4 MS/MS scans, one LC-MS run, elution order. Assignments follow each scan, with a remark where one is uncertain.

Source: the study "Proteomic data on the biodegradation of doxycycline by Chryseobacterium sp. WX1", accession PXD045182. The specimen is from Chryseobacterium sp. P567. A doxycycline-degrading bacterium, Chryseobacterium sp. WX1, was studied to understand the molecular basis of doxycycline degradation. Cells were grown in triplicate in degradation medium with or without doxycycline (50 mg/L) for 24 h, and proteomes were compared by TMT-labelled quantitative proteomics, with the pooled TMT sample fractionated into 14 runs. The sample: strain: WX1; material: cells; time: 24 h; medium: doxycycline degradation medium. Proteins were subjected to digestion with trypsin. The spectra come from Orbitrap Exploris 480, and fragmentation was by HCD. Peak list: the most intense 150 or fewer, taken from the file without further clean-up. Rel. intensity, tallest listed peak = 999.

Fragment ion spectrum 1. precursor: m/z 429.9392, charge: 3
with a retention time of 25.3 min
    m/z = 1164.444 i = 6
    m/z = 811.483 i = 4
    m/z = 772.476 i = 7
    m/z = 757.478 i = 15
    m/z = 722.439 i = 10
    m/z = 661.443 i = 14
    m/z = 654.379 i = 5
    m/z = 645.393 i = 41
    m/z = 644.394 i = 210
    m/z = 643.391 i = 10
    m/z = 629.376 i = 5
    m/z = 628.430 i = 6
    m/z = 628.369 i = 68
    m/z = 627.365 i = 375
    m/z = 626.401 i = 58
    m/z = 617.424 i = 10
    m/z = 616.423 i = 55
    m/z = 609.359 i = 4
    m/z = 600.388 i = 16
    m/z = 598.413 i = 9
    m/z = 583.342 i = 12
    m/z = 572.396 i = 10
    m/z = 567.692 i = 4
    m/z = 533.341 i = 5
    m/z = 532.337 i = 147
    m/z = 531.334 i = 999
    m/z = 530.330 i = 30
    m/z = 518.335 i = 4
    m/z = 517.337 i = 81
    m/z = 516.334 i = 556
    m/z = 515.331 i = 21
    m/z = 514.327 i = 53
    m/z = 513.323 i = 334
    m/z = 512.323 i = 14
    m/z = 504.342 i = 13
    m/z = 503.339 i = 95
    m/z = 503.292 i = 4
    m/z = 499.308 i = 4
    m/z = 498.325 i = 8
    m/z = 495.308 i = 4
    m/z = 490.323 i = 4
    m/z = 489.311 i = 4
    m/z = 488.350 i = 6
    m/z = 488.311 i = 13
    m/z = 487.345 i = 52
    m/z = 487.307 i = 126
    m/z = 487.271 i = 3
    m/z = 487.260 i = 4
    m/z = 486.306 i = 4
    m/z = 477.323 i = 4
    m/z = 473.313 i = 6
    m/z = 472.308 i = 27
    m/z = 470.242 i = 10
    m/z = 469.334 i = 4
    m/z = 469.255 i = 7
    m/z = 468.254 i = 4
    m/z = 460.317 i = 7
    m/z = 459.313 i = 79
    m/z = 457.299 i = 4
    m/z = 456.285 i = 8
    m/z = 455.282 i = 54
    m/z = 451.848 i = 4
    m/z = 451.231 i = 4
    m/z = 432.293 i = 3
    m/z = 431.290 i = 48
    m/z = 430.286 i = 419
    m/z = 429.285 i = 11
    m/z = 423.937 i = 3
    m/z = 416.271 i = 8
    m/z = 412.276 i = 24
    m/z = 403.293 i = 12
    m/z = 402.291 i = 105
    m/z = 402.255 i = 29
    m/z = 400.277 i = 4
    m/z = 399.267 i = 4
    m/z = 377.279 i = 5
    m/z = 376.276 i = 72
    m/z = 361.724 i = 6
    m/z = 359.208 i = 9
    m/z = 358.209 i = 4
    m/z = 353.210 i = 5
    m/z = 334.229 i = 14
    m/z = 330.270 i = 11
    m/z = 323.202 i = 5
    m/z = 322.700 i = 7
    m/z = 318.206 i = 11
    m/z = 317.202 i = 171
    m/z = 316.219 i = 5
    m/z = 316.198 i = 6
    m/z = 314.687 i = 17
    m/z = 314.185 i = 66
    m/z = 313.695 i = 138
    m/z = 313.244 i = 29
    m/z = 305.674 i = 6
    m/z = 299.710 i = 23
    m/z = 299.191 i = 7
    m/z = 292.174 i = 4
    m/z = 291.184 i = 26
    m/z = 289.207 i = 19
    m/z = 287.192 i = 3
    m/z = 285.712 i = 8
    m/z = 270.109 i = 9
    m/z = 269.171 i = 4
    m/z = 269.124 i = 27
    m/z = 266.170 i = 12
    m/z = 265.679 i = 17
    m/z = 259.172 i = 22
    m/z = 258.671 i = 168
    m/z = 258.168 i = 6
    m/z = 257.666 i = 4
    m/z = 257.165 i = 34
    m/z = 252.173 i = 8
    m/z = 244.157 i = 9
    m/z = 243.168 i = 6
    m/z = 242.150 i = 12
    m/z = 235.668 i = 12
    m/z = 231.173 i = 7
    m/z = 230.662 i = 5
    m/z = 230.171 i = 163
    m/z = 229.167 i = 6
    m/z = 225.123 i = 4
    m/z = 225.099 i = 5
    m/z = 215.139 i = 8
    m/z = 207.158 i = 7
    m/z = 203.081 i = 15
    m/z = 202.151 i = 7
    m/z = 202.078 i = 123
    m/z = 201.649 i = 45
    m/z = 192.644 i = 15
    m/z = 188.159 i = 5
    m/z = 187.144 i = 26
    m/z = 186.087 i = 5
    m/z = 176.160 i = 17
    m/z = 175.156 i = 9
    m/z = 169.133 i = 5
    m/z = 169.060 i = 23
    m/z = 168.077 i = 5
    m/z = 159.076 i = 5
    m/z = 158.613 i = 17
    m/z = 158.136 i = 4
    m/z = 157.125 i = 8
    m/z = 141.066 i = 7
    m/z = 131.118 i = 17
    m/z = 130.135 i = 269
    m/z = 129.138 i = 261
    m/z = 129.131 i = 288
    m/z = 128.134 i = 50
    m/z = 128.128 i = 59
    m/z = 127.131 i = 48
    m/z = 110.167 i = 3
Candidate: (+229.16)-SITIQGT(-18.01)K(+229.16) (confidence 90%)
Modified residues: a TMT 6/10/11-plex tag on the N-terminus, dehydration on T7 and a TMT 6/10/11-plex tag on K8
Peak annotations: 376.276 is y1, 459.313 is y2, 516.334 is y3, 258.671 is y3²⁺, 644.394 is y4, 322.700 is y4²⁺, 757.478 is y5, 486.306 is y7²⁺, 317.202 is b1, 531.334 is b3, 772.476 is b5, 498.325 is y3-H2O, 499.308 is y3-NH3, 627.365 is y4-NH3, 313.695 is y4-H2O²⁺, 314.185 is y4-NH3²⁺, 412.276 is b2-H2O, 513.323 is b3-H2O, 626.401 is b4-H2O, 811.483 is b6-H2O, 289.207 is a1, 402.291 is a2, 503.339 is a3, 423.937 is p-H2O³⁺, 141.066 is internal GT(-18.01), 186.087 is internal QG, 187.144 is internal IT-CO, 215.139 is internal IT, 242.150 is internal IQ, 269.124 is internal QGT(-18.01), 456.285 is internal ITIQ, 230.171 is cleaved tag, 127.131 is reporter ion, 128.128 is reporter ion, 128.134 is reporter ion, 129.131 is reporter ion, 129.138 is reporter ion, 130.135 is reporter ion, 231.173 is cleaved tag+i, 259.172 is y3²⁺+i, 314.687 is y4-NH3²⁺+i, 318.206 is b1+i, 323.202 is y4²⁺+i, 377.279 is y1+i, 403.293 is a2+i, 460.317 is y2+i, 504.342 is a3+i, 514.327 is b3-H2O+i, 515.331 is b3-H2O+2i, 517.337 is y3+i, 532.337 is b3+i, 533.341 is b3+2i, 628.369 is y4-NH3+i, 629.376 is y4-NH3+2i, 645.393 is y4+i

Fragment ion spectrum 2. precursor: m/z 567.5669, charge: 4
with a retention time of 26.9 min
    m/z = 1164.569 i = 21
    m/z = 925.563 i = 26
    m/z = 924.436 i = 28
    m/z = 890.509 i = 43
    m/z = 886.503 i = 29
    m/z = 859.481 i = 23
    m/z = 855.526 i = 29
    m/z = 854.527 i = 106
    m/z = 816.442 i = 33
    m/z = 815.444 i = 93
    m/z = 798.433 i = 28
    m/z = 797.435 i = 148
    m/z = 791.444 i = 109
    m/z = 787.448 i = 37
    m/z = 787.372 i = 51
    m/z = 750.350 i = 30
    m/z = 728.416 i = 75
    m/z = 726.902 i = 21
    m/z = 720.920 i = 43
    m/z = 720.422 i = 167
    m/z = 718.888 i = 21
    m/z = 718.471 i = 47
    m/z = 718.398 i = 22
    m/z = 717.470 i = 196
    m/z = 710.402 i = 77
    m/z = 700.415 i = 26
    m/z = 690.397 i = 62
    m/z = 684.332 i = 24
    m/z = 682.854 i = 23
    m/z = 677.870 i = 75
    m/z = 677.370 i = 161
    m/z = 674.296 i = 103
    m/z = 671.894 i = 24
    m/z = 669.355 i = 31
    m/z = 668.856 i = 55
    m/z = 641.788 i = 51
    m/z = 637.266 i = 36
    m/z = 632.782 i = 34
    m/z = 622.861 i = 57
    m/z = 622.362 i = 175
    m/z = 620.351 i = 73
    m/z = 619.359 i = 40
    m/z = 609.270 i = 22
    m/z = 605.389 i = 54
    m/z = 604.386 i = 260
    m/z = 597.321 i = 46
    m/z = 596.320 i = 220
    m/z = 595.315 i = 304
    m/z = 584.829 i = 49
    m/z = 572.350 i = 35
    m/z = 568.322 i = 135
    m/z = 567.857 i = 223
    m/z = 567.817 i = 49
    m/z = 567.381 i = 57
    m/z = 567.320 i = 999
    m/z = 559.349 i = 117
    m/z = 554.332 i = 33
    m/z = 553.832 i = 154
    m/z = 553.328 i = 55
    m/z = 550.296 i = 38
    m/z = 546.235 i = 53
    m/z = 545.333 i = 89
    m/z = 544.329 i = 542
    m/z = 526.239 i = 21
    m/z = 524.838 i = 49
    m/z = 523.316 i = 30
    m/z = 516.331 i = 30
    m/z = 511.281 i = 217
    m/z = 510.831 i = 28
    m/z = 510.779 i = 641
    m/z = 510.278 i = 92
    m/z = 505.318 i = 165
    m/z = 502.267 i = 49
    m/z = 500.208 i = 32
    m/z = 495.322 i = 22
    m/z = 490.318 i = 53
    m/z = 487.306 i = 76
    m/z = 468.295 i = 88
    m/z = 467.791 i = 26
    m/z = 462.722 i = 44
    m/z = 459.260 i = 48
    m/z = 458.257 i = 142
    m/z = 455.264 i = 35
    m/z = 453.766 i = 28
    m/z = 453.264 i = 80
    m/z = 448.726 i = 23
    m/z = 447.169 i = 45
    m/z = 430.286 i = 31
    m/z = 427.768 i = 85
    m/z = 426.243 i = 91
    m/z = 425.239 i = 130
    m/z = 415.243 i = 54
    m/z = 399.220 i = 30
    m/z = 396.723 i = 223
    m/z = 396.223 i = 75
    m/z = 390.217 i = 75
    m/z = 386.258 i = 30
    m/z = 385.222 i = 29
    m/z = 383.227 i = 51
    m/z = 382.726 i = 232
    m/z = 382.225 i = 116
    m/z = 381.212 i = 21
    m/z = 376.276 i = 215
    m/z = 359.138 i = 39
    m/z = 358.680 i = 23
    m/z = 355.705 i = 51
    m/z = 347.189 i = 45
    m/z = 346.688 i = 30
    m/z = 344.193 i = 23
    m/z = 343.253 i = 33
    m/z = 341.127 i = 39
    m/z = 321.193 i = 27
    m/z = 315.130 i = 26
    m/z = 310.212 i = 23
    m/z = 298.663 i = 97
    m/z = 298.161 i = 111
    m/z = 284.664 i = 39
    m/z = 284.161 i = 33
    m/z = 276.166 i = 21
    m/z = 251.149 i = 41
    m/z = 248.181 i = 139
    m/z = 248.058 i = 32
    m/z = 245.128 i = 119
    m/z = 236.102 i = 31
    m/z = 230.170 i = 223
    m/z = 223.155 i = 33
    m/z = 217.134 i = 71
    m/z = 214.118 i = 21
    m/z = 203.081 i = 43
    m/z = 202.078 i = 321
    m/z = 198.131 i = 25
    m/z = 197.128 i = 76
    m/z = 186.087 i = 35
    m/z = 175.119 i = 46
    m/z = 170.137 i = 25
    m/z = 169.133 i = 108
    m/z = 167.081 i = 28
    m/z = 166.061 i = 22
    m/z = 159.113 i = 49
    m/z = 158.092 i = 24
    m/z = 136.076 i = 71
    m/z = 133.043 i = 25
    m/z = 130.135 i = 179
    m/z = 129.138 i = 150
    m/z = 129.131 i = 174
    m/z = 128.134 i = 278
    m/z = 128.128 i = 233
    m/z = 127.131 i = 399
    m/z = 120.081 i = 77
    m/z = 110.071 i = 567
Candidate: (+229.16)-LSGGPSSVNAENAHLVEK(+229.16) (confidence 99%)
Modified residues: a TMT 6/10/11-plex tag on the N-terminus and a TMT 6/10/11-plex tag on K18
Peak annotations: 376.276 is y1, 505.318 is y2, 604.386 is y3, 717.470 is y4, 854.527 is y5, 427.768 is y5²⁺, 925.563 is y6, 584.829 is y8²⁺, 390.217 is y8³⁺, 620.351 is y9²⁺, 677.370 is y10²⁺, 726.902 is y11²⁺, 343.253 is b1, 430.286 is b2, 487.306 is b3, 544.329 is b4, 728.416 is b6, 815.444 is b7, 668.856 is y10-NH3²⁺, 718.398 is y11-NH3²⁺, 710.402 is b6-H2O, 797.435 is b7-H2O, 516.331 is a4, 700.415 is a6, 787.448 is a7, 315.130 is internal NAE, 110.071 is imm(H), 230.170 is cleaved tag, 127.131 is reporter ion, 128.128 is reporter ion, 128.134 is reporter ion, 129.131 is reporter ion, 129.138 is reporter ion, 130.135 is reporter ion, 545.333 is b4+i, 605.389 is y3+i, 669.355 is y10-NH3²⁺+i, 677.870 is y10²⁺+i, 718.471 is y4+i, 798.433 is b7-H2O+i, 816.442 is b7+i, 855.526 is y5+i

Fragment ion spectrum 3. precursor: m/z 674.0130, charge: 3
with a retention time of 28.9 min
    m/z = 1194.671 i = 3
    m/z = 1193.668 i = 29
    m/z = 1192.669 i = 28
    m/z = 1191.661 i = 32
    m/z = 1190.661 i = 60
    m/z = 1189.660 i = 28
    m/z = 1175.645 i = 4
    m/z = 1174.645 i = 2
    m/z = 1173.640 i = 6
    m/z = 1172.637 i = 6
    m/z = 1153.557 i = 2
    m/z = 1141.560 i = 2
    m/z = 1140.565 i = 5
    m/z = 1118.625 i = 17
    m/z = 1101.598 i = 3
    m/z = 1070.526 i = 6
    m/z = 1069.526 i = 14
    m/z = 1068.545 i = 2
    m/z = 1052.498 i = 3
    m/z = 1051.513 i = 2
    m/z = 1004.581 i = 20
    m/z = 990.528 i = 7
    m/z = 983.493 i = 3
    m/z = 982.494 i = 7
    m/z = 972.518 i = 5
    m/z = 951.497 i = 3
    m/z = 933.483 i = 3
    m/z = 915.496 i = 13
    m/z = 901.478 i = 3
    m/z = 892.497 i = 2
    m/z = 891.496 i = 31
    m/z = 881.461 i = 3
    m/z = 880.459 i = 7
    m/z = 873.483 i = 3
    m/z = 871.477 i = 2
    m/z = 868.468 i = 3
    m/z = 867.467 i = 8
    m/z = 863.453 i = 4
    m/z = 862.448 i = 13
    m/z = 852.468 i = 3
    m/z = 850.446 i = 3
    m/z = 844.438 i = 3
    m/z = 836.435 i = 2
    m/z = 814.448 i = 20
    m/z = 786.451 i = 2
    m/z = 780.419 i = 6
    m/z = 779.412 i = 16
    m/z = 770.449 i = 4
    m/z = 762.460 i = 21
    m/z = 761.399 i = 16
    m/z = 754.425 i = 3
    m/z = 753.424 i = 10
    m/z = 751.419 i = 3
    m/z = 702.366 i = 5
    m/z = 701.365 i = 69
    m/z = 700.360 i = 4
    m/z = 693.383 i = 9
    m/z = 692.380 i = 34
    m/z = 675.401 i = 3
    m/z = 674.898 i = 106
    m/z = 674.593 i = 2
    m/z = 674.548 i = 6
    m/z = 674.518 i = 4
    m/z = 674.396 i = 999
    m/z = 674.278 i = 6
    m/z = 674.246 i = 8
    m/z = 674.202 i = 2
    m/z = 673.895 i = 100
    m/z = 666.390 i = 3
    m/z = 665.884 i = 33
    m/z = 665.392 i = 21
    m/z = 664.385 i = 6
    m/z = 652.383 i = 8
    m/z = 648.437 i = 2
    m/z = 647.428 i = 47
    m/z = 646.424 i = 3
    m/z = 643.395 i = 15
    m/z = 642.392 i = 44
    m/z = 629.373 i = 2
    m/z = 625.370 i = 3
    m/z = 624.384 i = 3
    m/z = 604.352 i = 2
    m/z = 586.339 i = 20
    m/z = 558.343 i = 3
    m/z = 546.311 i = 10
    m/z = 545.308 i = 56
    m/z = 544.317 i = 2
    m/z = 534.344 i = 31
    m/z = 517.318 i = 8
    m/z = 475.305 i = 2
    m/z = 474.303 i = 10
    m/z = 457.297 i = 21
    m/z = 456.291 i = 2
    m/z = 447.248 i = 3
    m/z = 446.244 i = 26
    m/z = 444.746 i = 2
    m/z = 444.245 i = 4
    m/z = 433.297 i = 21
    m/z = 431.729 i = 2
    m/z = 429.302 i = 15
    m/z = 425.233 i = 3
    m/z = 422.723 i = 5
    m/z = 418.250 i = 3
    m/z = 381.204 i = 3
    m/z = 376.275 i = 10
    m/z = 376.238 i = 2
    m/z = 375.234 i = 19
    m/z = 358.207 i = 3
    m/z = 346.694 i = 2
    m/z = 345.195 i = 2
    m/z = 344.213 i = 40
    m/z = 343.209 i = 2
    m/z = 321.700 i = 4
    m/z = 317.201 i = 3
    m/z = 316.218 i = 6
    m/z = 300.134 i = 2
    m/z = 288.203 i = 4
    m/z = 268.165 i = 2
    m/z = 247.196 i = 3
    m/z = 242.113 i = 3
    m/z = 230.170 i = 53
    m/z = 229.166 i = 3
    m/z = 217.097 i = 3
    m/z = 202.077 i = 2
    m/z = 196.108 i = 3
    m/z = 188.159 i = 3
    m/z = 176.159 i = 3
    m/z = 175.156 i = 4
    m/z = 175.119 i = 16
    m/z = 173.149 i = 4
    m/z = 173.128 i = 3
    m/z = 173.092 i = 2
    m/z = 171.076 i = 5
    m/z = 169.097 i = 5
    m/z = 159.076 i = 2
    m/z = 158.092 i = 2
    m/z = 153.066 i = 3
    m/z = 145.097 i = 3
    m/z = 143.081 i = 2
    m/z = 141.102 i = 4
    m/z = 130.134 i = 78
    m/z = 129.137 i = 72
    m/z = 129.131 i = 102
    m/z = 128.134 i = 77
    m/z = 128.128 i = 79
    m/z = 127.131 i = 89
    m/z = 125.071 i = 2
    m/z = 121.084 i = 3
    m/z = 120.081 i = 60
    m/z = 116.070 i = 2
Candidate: (+229.16)-SEVFSTASDN(-17.03)QPAVSIR (confidence 75%)
Peak annotations: 175.119 is y1, 288.203 is y2, 375.234 is y3, 474.303 is y4, 642.392 is y6, 321.700 is y6²⁺, 770.449 is y7, 867.467 is y8, 982.494 is y9, 1069.526 is y10, 1140.565 is y11, 317.201 is b1, 446.244 is b2, 545.308 is b3, 692.380 is b4, 779.412 is b5, 880.459 is b6, 951.497 is b7, 1153.557 is b9, 158.092 is y1-NH3, 358.207 is y3-NH3, 456.291 is y4-H2O, 624.384 is y6-H2O, 625.370 is y6-NH3, 753.424 is y7-NH3, 850.446 is y8-NH3, 425.233 is y8-H2O²⁺, 1051.513 is y10-H2O, 1052.498 is y10-NH3, 761.399 is b5-H2O, 862.448 is b6-H2O, 933.483 is b7-H2O, 418.250 is a2, 517.318 is a3, 664.385 is a4, 751.419 is a5, 852.468 is a6, 268.165 is internal PAV, 120.081 is imm(F), 230.170 is cleaved tag, 127.131 is reporter ion, 128.128 is reporter ion, 128.134 is reporter ion, 129.131 is reporter ion, 129.137 is reporter ion, 130.134 is reporter ion, 121.084 is imm(F)+i, 376.238 is y3+i, 447.248 is b2+i, 475.305 is y4+i, 546.311 is b3+i, 643.395 is y6+i, 693.383 is b4+i, 754.425 is y7-NH3+i, 780.419 is b5+i, 863.453 is b6-H2O+i, 868.468 is y8+i, 881.461 is b6+i, 983.493 is y9+i, 1070.526 is y10+i, 1141.560 is y11+i

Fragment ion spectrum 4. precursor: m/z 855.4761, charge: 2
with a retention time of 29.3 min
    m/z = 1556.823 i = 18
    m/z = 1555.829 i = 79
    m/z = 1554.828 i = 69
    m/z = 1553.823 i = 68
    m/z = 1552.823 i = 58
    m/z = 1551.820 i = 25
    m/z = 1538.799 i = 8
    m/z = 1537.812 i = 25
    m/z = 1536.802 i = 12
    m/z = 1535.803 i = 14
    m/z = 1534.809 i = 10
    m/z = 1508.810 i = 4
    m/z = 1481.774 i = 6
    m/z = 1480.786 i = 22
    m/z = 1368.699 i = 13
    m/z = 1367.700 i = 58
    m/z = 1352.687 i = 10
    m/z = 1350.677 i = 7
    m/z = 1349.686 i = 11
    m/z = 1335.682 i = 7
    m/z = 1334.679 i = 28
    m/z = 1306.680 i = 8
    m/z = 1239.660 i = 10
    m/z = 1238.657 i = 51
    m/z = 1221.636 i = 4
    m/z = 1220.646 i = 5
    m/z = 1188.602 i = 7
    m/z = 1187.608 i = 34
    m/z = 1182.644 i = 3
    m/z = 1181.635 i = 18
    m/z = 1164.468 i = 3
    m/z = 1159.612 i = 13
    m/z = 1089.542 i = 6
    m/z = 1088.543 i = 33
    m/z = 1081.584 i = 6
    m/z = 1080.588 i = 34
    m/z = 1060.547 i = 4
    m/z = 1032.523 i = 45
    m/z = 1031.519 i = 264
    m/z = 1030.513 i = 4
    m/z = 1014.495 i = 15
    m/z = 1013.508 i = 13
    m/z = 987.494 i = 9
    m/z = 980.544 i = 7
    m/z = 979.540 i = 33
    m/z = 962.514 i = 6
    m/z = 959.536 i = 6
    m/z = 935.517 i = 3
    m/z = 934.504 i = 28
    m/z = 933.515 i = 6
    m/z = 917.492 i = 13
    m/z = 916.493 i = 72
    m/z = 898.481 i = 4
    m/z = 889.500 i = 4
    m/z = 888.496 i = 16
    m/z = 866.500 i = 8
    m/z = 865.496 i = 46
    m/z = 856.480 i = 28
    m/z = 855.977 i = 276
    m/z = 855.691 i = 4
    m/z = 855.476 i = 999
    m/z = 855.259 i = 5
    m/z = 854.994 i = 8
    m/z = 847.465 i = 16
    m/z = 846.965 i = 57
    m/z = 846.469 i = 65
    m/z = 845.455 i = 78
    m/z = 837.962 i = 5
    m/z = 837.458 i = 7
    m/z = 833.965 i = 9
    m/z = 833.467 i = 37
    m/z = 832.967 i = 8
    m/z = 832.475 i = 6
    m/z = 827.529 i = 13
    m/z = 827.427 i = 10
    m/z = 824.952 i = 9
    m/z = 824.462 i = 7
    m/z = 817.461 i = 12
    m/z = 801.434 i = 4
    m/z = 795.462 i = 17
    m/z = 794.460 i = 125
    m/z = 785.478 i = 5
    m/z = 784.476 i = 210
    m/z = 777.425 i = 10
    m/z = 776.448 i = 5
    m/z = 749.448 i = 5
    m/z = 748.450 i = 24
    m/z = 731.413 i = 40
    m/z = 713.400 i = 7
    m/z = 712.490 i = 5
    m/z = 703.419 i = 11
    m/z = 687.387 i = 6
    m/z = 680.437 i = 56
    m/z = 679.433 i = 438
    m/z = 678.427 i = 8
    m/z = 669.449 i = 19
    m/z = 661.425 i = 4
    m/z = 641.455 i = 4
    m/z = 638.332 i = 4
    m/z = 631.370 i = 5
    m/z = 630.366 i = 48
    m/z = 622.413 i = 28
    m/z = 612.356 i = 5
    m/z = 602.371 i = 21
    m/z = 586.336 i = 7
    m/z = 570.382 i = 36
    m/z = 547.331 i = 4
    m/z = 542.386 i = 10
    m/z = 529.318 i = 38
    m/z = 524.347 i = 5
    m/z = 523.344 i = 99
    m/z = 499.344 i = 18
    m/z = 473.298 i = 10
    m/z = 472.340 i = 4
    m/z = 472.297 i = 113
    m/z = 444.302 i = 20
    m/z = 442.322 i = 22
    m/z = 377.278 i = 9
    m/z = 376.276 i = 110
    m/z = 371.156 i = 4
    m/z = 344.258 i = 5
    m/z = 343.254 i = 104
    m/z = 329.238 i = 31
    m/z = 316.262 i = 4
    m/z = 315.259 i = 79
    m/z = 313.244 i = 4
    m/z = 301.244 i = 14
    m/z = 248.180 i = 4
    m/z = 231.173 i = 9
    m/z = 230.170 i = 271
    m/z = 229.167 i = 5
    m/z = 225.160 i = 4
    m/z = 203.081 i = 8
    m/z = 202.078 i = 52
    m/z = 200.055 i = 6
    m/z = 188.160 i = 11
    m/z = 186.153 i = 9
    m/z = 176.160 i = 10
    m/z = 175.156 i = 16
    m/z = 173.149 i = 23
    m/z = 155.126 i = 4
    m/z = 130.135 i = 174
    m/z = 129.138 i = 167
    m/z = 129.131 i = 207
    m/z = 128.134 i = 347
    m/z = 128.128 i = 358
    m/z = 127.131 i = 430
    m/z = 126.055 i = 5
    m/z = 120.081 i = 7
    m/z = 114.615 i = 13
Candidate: (+229.16)-IEGTTNAN(+0.98)GVFK(+229.16) (confidence 99%)
Modified residues: a TMT 6/10/11-plex tag on the N-terminus, deamidation on N8 and a TMT 6/10/11-plex tag on K12
Peak annotations: 376.276 is y1, 523.344 is y2, 622.413 is y3, 679.433 is y4, 794.460 is y5, 865.496 is y6, 979.540 is y7, 1080.588 is y8, 1181.635 is y9, 1238.657 is y10, 1367.700 is y11, 343.254 is b1, 472.297 is b2, 529.318 is b3, 630.366 is b4, 731.413 is b5, 845.455 is b6, 916.493 is b7, 1031.519 is b8, 1088.543 is b9, 1187.608 is b10, 1334.679 is b11, 661.425 is y4-H2O, 962.514 is y7-NH3, 1220.646 is y10-H2O, 1349.686 is y11-H2O, 612.356 is b4-H2O, 713.400 is b5-H2O, 898.481 is b7-H2O, 1013.508 is b8-H2O, 1014.495 is b8-NH3, 315.259 is a1, 444.302 is a2, 602.371 is a4, 703.419 is a5, 817.461 is a6, 888.496 is a7, 1060.547 is a9, 1159.612 is a10, 1306.680 is a11, 846.469 is p-H2O²⁺, 855.476 is p²⁺, 120.081 is imm(F), 230.170 is cleaved tag, 127.131 is reporter ion, 128.128 is reporter ion, 128.134 is reporter ion, 129.131 is reporter ion, 129.138 is reporter ion, 130.135 is reporter ion, 231.173 is cleaved tag+i, 316.262 is a1+i, 344.258 is b1+i, 377.278 is y1+i, 473.298 is b2+i, 524.347 is y2+i, 631.370 is b4+i, 680.437 is y4+i, 795.462 is y5+i, 846.965 is p-H2O²⁺+i, 847.465 is p-H2O²⁺+2i, 855.977 is p²⁺+i, 856.480 is p²⁺+2i, 866.500 is y6+i, 889.500 is a7+i, 917.492 is b7+i, 980.544 is y7+i, 1032.523 is b8+i, 1081.584 is y8+i, 1089.542 is b9+i, 1182.644 is y9+i, 1188.602 is b10+i, 1239.660 is y10+i, 1335.682 is b11+i, 1368.699 is y11+i